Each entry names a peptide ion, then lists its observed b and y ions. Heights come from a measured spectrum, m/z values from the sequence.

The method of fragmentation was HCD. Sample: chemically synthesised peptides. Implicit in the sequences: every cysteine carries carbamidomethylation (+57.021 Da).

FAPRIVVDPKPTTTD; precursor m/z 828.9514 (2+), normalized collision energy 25
219.113	1	b2
336.140	1	y3
534.241	24	y5
610.861	2	b11++
661.385	2	b12++
684.419	1	b6
711.909	2	b13++
719.899	3	y13++
759.388	85	y7
762.433	3	b14++
783.488	5	b7
874.415	2	y8
898.515	100	b8
1123.662	13	b10

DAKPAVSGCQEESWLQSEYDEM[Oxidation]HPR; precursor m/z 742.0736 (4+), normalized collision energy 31
175.119	23	y1
187.071	16	b2
272.172	100	y2
315.166	13	b3
400.671	6	y6++
409.231	32	y3
412.219	13	b4
482.203	14	y7++
483.256	32	b5
556.266	26	y4
572.259	11	b11++
582.325	86	b6
590.240	25	y9++
654.270	25	y10++
669.357	34	b7
685.309	26	y5
710.812	39	y11++
726.378	35	b8
800.336	29	y6
803.851	18	y12++
847.367	30	y13++
886.409	23	b9
911.889	19	y14++
963.399	46	y7
976.410	20	y15++
1014.467	13	b10
1092.442	15	y8
1179.474	66	y9
1307.532	26	y10
1420.616	14	y11

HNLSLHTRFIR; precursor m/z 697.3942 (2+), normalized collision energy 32
175.119	100	y1
252.109	75	b2
365.193	13	b3
435.271	10	y3
452.225	12	b4
553.796	10	b9++
565.309	13	b5
571.843	8	y9++
628.865	38	y10++
959.517	11	b8
1142.679	18	y9
1219.669	26	b10

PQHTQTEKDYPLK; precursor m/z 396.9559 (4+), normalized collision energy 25
147.113	51	y1
179.128	17	y3++
182.092	12	b3++
226.119	13	b2
232.616	8	b4++
260.197	18	y2
260.660	4	y4++
296.646	18	b5++
317.495	4	b8+++
331.847	2	y8+++
347.169	5	b6++
355.837	39	b9+++
357.250	100	y3
363.178	36	b3
408.215	15	y10+++
410.191	36	b10+++
411.691	8	b7++
442.542	46	b11+++
453.902	7	y11+++
464.225	8	b4
475.738	7	b8++
480.237	11	b12+++
496.588	7	y12+++
497.266	38	y8++
520.313	32	y4
533.252	26	b9++
561.295	9	y9++
592.284	7	b5
611.819	7	y10++
614.783	28	b10++
635.340	18	y5
663.310	5	b11++
693.331	3	b6
763.435	5	y6
822.374	10	b7

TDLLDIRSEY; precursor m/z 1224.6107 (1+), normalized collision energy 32
217.082	3	b2
330.166	8	b3
398.156	1	y3
443.250	2	b4
554.257	5	y4
558.277	10	b5
667.341	100	y5
671.361	2	b6
782.368	2	y6
827.462	8	b7
895.452	2	y7
1008.536	50	y8
1043.537	8	b9

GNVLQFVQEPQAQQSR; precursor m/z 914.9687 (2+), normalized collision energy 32
172.072	28	b2
175.119	4	y1
262.151	4	y2
271.140	49	b3
384.224	10	b4
390.210	9	y3
512.283	5	b5
518.268	8	y4
589.305	8	y5
659.351	8	b6
717.364	2	y6
723.360	2	y12++
758.420	5	b7
814.417	100	y7
886.458	1	y15++
886.478	1	b8
943.459	34	y8
1015.521	2	b9
1071.518	61	y9
1170.586	47	y10
1317.655	55	y11
1445.713	26	y12
1558.797	5	y13

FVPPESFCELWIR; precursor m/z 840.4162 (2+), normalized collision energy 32
175.119	3	y1
247.144	2	b2
288.203	1	y2
438.723	1	y6++
474.282	2	y3
512.258	1	y7++
587.366	3	y4
620.295	1	y9++
668.821	21	y10++
716.409	2	y5
717.348	100	y11++
876.440	5	y6
1023.508	3	y7
1110.540	10	y8
1239.583	6	y9
1336.635	13	y10
1433.688	6	y11

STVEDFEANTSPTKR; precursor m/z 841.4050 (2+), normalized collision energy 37
175.119	44	y1
189.087	36	b2
288.155	6	b3
303.214	6	y2
417.198	11	b4
501.314	41	y4
532.225	11	b5
588.346	34	y5
689.394	28	y6
803.437	54	y7
874.474	100	y8
1003.517	71	y9
1150.585	59	y10
1265.612	60	y11
1394.655	54	y12
1493.723	10	y13

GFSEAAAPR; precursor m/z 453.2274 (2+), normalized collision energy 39
175.119	19	y1
205.097	25	b2
207.627	1	y4++
243.145	1	y5++
272.172	28	y2
292.129	6	b3
343.209	24	y3
414.246	57	y4
485.283	100	y5
614.326	26	y6
701.358	64	y7

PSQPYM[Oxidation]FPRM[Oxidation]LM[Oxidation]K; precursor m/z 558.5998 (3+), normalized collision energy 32
147.113	15	y1
185.092	32	b2
294.148	8	y2
313.151	20	b3
404.214	2	y6++
407.232	2	y3
410.203	3	b4
477.749	5	y7++
551.266	8	y8++
573.267	3	b5
632.798	11	y9++
634.284	6	b10++
681.324	100	y10++
690.826	6	b11++
710.369	2	y5
788.870	17	y12++
807.422	15	y6
954.490	8	y7
1101.525	4	y8
1264.589	4	y9
1361.641	7	y10

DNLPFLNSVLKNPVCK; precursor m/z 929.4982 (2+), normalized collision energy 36
147.113	8	y1
230.077	100	b2
307.143	47	y2
343.161	14	b3
440.214	2	b4
503.265	43	y4
617.308	23	y5
709.895	3	y12++
745.403	19	y6
758.421	10	y13++
858.487	18	y7
957.555	8	y8
1044.587	14	y9
1158.630	19	y10
1271.714	3	y11
1515.835	4	y13